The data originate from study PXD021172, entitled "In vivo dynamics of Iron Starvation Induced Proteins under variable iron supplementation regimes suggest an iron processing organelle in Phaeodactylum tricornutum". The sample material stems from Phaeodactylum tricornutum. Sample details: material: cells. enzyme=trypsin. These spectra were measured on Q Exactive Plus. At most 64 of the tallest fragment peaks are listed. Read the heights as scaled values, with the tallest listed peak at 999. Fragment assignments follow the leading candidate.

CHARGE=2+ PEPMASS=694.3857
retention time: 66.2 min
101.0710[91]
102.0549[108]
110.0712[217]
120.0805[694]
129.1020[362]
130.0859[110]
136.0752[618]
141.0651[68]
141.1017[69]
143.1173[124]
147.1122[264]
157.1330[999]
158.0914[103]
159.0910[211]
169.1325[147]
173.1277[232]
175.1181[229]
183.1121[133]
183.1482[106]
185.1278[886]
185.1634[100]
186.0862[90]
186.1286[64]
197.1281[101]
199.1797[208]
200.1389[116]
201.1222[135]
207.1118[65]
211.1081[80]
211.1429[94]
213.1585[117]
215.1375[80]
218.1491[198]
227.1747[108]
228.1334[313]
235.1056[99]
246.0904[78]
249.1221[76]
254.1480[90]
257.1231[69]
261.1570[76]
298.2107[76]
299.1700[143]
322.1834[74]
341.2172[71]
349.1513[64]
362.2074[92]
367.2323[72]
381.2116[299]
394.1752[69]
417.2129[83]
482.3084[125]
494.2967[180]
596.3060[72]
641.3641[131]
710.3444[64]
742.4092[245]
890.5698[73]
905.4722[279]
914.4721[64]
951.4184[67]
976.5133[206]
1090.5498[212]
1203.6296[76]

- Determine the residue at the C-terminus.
  Lysine, K.

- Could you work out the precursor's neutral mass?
  By the relation M = (m/z − 1.00728) × 2, M is 1386.757 Da.

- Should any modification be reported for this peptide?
  No, none.

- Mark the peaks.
  147.1122	y1 +K
218.1491	y2 +A
381.2116	y3 +Y
494.2967	y4 +L
641.3641	y5 +F
742.4092	y6 +T
905.4722	y7 +Y
976.5133	y8 +A
1090.5498	y9 +N
1203.6296	y10 +L
185.1278	b2 +AL
298.2107	b3 +L
129.1020	y1-H2O
130.0859	y1-NH3
200.1389	y2-H2O
201.1222	y2-NH3
157.1330	a2
158.0914	NA-CO internal
186.0862	NA internal
199.1797	LL-CO internal
207.1118	AY-CO internal
227.1747	LL internal
228.1334	LN internal
235.1056	AY internal
249.1221	TF internal
261.1570	FL internal
299.1700	LNA internal
341.2172	LLN internal
349.1513	NAY internal
362.2074	TFL internal
120.0805	imm. F
136.0752	imm. Y

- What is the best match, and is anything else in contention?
  ALLNAYTFLYAK (99%)

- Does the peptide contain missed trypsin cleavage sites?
  None present.

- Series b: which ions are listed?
  b2 and b3.